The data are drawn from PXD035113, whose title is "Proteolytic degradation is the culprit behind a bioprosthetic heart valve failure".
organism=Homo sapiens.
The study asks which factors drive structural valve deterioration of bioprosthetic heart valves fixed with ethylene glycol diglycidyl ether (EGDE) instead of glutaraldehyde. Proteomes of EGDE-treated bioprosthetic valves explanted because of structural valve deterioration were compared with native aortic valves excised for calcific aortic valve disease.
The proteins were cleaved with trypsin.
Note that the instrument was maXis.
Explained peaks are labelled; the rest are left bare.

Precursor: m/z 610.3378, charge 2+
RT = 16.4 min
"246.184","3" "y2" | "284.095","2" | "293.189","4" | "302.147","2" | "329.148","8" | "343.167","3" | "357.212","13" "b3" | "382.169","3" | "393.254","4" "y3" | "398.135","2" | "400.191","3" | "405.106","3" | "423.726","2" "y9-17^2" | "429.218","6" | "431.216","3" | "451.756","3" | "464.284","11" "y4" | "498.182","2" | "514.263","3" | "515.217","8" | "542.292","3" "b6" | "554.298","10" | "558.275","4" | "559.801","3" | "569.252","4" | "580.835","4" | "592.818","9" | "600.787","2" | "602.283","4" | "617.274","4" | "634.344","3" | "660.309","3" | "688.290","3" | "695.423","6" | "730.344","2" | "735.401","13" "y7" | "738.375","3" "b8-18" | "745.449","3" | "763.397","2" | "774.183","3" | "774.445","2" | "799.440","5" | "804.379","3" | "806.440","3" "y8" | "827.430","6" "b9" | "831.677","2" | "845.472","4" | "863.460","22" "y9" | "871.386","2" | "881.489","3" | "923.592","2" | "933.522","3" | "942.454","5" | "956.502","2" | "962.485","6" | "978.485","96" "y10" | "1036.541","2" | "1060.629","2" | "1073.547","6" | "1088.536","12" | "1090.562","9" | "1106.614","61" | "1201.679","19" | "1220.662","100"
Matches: {"LKDGAGDVAFVK": "99%"}
PTMs: none | Chemical formula: C55H90N14O17 | Theoretical neutral mass: 1218.6608 Da | Explained intensity: 32% | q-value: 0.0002 | Protein match: Serotransferrin (TF, P02787) | Position in protein: 214-225 | Species: Homo sapiens